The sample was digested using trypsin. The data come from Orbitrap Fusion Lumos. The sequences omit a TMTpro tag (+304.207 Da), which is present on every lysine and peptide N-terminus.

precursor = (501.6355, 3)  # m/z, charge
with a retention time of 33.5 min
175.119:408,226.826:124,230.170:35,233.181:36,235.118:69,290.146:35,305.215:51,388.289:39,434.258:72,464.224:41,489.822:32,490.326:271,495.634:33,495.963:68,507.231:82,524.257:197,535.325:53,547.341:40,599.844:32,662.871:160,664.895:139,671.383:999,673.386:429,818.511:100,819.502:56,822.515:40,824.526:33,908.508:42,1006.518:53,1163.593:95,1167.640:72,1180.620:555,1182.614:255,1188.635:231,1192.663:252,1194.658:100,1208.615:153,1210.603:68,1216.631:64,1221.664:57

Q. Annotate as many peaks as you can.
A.
175.12,y1
290.15,y2
524.26,y4
535.33,y6^2+
434.26,b1
547.34,b2
490.33,b3^2+
664.90,b6^2+
507.23,y4-NH3
495.63,precursor-H2O^3+
495.96,precursor-NH3^3+
305.22,cleaved tag

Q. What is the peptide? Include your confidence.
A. ELKPHDR
Confidence: 99%

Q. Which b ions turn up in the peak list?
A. b1, b2, b3 and b6.

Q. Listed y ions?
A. y1, y2, y4 and y6.

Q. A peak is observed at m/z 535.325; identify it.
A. m/z 535.325 corresponds to y6^2+, i.e. the last 6 residues (LKPHDR), charge 2+.